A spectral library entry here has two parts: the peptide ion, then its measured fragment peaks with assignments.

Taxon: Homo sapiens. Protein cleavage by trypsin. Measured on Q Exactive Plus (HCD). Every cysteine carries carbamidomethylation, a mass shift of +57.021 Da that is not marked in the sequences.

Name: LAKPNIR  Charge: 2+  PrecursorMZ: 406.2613
120.081	7	?
127.087	3	?
129.066	2	?
129.103	100	?
130.087	12	?
136.076	12	?
141.102	3	?
143.118	2	?
147.113	11	?
154.087	2	?
155.082	2	?
155.118	2	?
157.109	2	y1-H2O
157.134	17	a2
158.093	4	y1-NH3
159.092	2	?
169.098	2	?
175.119	23	y1
183.113	3	?
183.150	2	?
185.129	8	b2
195.113	2	?
197.129	3	b4-NH3++
200.140	15	int. AK
212.103	5	int. PN
217.082	3	?
225.099	2	?
226.120	2	?
240.135	2	?
243.165	6	?
245.077	2	?
246.182	2	?
249.638	2	?
250.156	3	y4++
255.146	2	?
258.146	2	?
265.160	3	?
271.179	3	y2-NH3
272.173	3	?
274.188	2	?
288.204	3	y2
303.215	2	?
305.688	5	y5-NH3++
313.685	17	?
314.201	8	y5++
325.188	4	int. PNI
349.720	4	y6++
373.219	4	?
385.221	3	y3-NH3
401.217	3	?
402.250	3	y3
472.288	2	?
482.273	6	y4-NH3
498.268	5	?
499.300	93	y4
529.312	15	?
545.275	2	?
584.315	2	?
610.366	2	y5-NH3
626.363	9	?
627.394	18	y5
668.372	2	?
682.426	5	?
698.432	15	y6
Estimated confidence: 99%